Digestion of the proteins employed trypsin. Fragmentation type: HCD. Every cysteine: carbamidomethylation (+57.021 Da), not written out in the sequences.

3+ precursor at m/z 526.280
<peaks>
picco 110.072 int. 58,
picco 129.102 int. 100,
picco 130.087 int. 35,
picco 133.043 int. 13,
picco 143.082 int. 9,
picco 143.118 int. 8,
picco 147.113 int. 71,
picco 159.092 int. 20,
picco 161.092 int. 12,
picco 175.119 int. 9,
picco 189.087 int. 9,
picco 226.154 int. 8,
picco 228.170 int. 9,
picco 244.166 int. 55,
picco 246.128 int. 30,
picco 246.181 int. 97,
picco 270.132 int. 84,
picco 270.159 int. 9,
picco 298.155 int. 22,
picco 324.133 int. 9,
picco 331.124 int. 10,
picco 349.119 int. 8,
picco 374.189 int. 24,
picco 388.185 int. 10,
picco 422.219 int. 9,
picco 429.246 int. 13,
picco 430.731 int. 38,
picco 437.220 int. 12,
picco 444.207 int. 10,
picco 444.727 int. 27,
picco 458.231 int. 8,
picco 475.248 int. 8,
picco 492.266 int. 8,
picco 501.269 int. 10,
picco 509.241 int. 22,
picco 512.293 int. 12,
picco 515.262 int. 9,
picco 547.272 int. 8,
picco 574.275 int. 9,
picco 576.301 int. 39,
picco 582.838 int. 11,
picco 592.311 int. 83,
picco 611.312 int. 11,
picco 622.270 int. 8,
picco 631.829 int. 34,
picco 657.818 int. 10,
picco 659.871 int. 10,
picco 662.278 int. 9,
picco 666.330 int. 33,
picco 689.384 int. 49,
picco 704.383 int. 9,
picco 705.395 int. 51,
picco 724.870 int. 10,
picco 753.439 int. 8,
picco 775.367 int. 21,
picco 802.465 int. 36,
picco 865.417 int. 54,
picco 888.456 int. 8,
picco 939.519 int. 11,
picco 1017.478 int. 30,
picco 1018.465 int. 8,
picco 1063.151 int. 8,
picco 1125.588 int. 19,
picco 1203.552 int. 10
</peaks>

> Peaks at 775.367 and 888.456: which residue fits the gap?
Observed 113.089, residue mass 113.084, matched to leucine or isoleucine (L/I).

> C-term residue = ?
K (lysine).

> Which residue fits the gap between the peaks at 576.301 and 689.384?
Observed 113.083, residue mass 113.084, matched to leucine or isoleucine (L/I).

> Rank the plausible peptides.
KWHGEHLLTNDVK - 99%

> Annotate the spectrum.
110.072 immonium H | 129.102 y1-H2O | 130.087 y1-NH3 | 147.113 y1 | 159.092 immonium W | 228.170 y2-H2O | 246.128 b4-H2O++ | 246.181 y2 | 298.155 b2-NH3 | 324.133 internal-HGE | 331.124 internal-TND | 388.185 b6++ | 444.207 internal-LTND | 444.727 b7++ | 458.231 y4-NH3 | 475.248 y4 | 492.266 b8-H2O++ | 501.269 b8++ | 576.301 y5 | 631.829 y11++ | 657.818 b11-NH3++ | 666.330 b11++ | 689.384 y6 | 724.870 y12++ | 775.367 b6 | 802.465 y7 | 888.456 b7 | 939.519 y8 | 1125.588 y10